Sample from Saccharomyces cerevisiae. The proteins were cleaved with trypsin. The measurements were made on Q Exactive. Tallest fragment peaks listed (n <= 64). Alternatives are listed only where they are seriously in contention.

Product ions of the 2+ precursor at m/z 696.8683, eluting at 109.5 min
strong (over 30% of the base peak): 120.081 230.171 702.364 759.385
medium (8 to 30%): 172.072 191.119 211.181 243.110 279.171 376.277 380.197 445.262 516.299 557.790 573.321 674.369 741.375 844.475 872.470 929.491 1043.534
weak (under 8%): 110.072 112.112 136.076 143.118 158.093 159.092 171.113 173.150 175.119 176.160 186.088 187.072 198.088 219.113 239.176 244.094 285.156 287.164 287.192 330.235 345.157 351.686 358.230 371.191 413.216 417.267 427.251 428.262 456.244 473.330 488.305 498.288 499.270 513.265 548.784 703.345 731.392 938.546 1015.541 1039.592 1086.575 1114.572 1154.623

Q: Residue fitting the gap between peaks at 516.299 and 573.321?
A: Between the peaks lies a gap of 57.022, matching glycine (G), for which the residue mass is 57.021.

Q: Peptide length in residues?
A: 13 amino acid residues.

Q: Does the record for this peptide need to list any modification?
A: Yes. Modification list: a TMT 6/10/11-plex tag on the N-terminus.

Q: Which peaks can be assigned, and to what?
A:
| m/z | ion |
|---|---|
| 120.081 | imm(F) |
| 143.118 | GL-CO internal |
| 158.093 | NA-CO internal |
| 171.113 | GL internal |
| 172.072 | GN internal |
| 186.088 | NA internal |
| 187.072 | GE internal |
| 191.119 | AF-CO internal |
| 219.113 | AF internal |
| 230.171 | tag ion |
| 243.110 | GNA internal |
| 244.094 | GEG internal |
| 279.171 | y2 |
| 285.156 | LGN internal |
| 287.192 | b1 |
| 330.235 | a2 |
| 358.230 | b2 |
| 417.267 | a3 |
| 427.251 | b3-H2O |
| 445.262 | b3 |
| 488.305 | a4 |
| 498.288 | b4-H2O |
| 516.299 | b4 |
| 573.321 | b5 |
| 674.369 | a6 |
| 702.364 | b6 |
| 731.392 | a7 |
| 741.375 | b7-H2O |
| 759.385 | b7 |
| 844.475 | a8 |
| 872.470 | b8 |
| 929.491 | b9 |
| 1015.541 | a10 |
| 1043.534 | b10 |
| 1086.575 | a11 |
| 1114.572 | b11 |

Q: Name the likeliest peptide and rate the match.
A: [+229.1629]-GASAGEGLGNAFL [very strong, 99%]

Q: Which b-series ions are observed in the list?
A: b1, b2, b3, b4, b5, b6, b7, b8, b9, b10 and b11.

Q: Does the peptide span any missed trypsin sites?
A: The peptide contains none.

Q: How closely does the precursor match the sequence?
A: m/z (calc) = 696.8697; error = -2.0 ppm.

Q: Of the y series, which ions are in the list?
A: y2.